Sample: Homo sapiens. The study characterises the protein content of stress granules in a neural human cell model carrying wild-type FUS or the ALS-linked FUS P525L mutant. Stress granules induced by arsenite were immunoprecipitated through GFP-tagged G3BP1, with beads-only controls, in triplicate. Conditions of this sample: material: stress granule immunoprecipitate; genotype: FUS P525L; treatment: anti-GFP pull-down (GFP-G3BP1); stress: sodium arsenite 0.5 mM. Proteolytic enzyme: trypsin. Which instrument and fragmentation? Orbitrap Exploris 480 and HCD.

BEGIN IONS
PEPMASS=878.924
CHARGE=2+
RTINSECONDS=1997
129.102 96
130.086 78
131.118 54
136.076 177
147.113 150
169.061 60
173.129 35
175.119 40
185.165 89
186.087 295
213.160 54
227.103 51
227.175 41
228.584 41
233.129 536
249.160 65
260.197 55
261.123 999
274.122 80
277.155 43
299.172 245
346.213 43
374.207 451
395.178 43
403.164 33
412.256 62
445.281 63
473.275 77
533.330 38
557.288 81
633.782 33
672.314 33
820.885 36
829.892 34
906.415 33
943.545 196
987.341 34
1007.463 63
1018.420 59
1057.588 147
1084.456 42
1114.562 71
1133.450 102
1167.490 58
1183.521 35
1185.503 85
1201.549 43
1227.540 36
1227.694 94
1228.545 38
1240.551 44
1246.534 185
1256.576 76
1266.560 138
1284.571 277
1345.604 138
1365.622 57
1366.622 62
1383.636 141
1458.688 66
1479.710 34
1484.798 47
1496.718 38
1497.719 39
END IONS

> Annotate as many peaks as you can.
mz,ion
147.113,y1
260.197,y2
557.288,y4
672.314,y5
1018.420,y7
1133.450,y8
1246.534,y9
1345.604,y10
1458.688,y11
186.087,b2
299.172,b3
412.256,b4
129.102,y1-H2O
130.086,y1-NH3
169.061,b2-NH3

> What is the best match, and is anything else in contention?
  GQLLVLDC[Carbamidomethyl]WDHC[Carbamidomethyl]IK | 0.90

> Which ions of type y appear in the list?
y1, y2, y4, y5, y7, y8, y9, y10 and y11.